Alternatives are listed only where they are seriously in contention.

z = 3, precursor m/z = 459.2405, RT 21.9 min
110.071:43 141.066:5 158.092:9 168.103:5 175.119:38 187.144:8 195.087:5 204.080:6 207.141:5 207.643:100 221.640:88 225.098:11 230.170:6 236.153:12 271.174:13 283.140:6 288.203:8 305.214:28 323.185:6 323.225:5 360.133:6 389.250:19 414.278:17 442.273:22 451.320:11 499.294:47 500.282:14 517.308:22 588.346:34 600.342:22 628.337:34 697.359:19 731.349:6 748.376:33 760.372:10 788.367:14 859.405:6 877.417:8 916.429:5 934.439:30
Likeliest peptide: [TMTpro]-HGEC[Carbamidomethyl]AQTIR
Confidence: 99%
Modifications: a TMTpro tag on the N-terminus and carbamidomethylation on C4; Chemical formula: C50[13C]7H95N17[15N]2O18S; Error: -0.1 ppm; Matched intensity: 73%; Bonds covered: 8 of 8; Protein's organism: Mus musculus; Measured neutral mass: 1374.700 Da; Residues whose order the peaks leave open: none
What each peak is:
110.071 43 H immonium
141.066 5 unassigned
158.092 9 y1-NH3
168.103 5 unassigned
175.119 38 y1
187.144 8 unassigned
195.087 5 unassigned
204.080 6 unassigned
207.141 5 unassigned
207.643 100 unassigned
221.640 88 b1^2
225.098 11 unassigned
230.170 6 unassigned
236.153 12 unassigned
271.174 13 y2-NH3
283.140 6 unassigned
288.203 8 y2
305.214 28 whole tag
323.185 6 unassigned
323.225 5 unassigned
360.133 6 internal-C[Carbamidomethyl]AQ
389.250 19 y3
414.278 17 a1
442.273 22 b1
451.320 11 unassigned
499.294 47 b2
500.282 14 y4-NH3
517.308 22 y4
588.346 34 y5
600.342 22 a3
628.337 34 b3
697.359 19 unassigned
731.349 6 y6-NH3
748.376 33 y6
760.372 10 a4
788.367 14 b4
859.405 6 b5
877.417 8 y7
916.429 5 y8-H2O
934.439 30 y8

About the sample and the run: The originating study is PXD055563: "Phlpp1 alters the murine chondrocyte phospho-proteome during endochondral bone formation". Source species: Mus musculus. Sample conditions: material: chondrocytes; extract: total protein (unenriched); fraction: 02. The proteins underwent trypsin digestion. Instrument = Orbitrap Fusion Lumos.